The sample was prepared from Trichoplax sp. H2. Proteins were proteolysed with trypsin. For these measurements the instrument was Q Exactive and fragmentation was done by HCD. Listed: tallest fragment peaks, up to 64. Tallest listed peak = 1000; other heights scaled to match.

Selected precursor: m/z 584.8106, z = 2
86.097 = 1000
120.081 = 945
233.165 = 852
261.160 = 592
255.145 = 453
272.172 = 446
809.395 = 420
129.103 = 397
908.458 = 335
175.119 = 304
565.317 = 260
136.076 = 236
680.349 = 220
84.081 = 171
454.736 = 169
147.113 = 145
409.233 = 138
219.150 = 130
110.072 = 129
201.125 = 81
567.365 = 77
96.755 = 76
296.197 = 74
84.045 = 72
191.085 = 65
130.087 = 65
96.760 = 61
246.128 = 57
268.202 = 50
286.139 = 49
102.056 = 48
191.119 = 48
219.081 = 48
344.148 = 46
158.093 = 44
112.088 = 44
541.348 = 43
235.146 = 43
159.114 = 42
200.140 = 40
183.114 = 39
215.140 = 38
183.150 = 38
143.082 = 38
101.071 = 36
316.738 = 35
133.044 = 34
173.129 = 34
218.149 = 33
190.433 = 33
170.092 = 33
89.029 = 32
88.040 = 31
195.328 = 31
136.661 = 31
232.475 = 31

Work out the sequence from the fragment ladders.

The neutral mass is 1167.607 Da for the 2+ precursor at m/z 584.8106.

y-ion series, C-terminus onward, starting at 19.018 (water plus a proton):
y1 175.119: +156.101 = R
y2 272.172: +97.053 = P
y3 409.233: +137.061 = H
y ion 565.317: +156.084 = a gap (could be R, or G + V, in either order)
y ion 680.349: +115.032 = D
y ion 809.395: +129.046 = E
y ion 908.458: +99.063 = V
Mass difference, last y ion to MH+: 260.16 = a gap (could be F + L/I, in either order)

These steps get as far as [gap 260.16]VED[gap 156.084]HPR, leaving the gaps open.

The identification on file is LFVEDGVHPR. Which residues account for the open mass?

- LF: calculated 260.152, observed 260.16
- GV: calculated 156.090, observed 156.084
Calculated mass 1167.604 Da; observed 1167.607 Da.

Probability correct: 0.99
Annotation: 84.05 imm E-H2O, 86.10 imm L/I, 88.04 imm D, 102.06 imm E, 110.07 imm H, 112.09 imm R-NH3, 120.08 imm F, 158.09 y(1)-NH3, 175.12 y(1), 233.17 a(2), 255.15 y(2)-NH3, 261.16 b(2), 272.17 y(2), 344.15 int(VED), 409.23 y(3), 454.74 y(8)++, 565.32 y(5), 680.35 y(6), 809.40 y(7), 908.46 y(8)